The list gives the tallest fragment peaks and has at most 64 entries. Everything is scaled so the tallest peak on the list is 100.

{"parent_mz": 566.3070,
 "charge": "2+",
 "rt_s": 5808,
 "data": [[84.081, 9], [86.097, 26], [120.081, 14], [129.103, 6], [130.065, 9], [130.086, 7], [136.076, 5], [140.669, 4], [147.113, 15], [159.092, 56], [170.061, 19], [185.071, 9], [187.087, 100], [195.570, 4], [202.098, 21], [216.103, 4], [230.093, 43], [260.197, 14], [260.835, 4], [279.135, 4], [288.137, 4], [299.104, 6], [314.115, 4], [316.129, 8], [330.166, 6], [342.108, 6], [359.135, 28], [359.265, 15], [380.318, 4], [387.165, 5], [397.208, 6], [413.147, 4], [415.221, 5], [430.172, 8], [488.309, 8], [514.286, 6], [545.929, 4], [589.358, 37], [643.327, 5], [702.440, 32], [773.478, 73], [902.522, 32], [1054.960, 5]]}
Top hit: (carb)-WEALTEVLK (confidence 99%)
Monoisotopic mass: 1130.5972 Da
Error: +2.0 ppm
Bond coverage: 8 of 8
From protein: DNA repair endonuclease XPF (ERCC4, Q92889)
Neutral mass: 1130.599 Da
Fragment assignments: 84.081 [imm. K-NH3], 86.097 [imm. L/I], 129.103 [y(1)-H2O], 130.086 [y(1)-NH3], 147.113 [y(1)], 159.092 [imm. W], 202.098 [a(1)], 230.093 [b(1)], 260.197 [y(2)], 330.166 [int(TEV)], 359.135 [b(2)], 359.265 [y(3)], 415.221 [int(EALT)], 430.172 [b(3)], 488.309 [y(4)], 589.358 [y(5)], 702.440 [y(6)], 773.478 [y(7)], 902.522 [y(8)]

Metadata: Organism of origin: Homo sapiens. Recorded for this sample: strain: U2OS; treatment: hydroxyurea; time: 24 h; extract: His10-SUMO-2 conjugate purification (denaturing). Cleaved with trypsin. Fragmentation was carried out by HCD.